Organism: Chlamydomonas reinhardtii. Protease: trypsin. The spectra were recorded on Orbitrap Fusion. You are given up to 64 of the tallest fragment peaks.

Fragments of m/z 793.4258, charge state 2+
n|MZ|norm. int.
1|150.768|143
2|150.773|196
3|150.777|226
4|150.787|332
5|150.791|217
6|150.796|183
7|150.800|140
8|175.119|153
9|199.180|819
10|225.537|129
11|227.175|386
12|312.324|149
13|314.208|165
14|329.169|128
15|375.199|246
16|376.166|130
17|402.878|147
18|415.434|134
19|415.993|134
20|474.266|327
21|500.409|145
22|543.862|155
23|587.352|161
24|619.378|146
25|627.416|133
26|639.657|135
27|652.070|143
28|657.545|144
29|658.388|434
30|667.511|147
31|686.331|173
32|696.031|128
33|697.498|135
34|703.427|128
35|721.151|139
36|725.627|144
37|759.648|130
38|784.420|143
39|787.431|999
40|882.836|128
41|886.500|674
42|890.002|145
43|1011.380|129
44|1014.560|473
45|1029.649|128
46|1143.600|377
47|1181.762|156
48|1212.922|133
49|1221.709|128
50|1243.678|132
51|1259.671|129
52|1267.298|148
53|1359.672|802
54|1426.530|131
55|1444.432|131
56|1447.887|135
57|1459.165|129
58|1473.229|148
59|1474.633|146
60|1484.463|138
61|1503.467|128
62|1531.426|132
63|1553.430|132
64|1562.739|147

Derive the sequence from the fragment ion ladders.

For precursor m/z 793.4258 and charge 2+: neutral mass 1584.837 Da.

With water plus a proton (19.018) as the starting point, the y ladder from the C-terminus reads:
y1 175.119: +156.101 = R
y3 375.199: +200.080 = possibly A + E, or C + P
y4 474.266: +99.067 = V
y5 587.352: +113.086 = L/I
y6 658.388: +71.036 = A
y7 787.431: +129.043 = E
y8 886.500: +99.069 = V
y9 1014.560: +128.060 = Q
y10 1143.600: +129.040 = E
y12 1359.672: +216.072 = possibly D + T, or E + S
From the last y ion to the intact peptide (MH+): 226.17 = a mass that would fit L/I + L/I

b series, N-terminal end first, starting from the mass of a proton (1.007):
b2 227.175: +226.168 = a mass that would fit L/I + L/I
b3 314.208: +87.033 = S

Given the precursor mass, the b ion at 314.208 and the y ion at 1143.600 break bonds that are 129.04 apart: E

Combined: (226.168 Da)SEEQVEALV(200.080 Da)R. These steps give only the mass of each gap. Leu and Ile weigh the same, so both are written L.

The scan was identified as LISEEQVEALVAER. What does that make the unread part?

226.168: LI, 226.168 by calculation
200.080: AE, 200.080 by calculation
The whole peptide comes to 1584.836 Da, against 1584.837 measured.

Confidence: 99%
Explained peaks: y1 175.119, a2 199.180, b2 227.175, b3 314.208, y3 375.199, y4 474.266, y5 587.352, y6 658.388, prec-H2O(2+) 784.420, y7 787.431, y8 886.500, y9 1014.560, y10 1143.600, y12 1359.672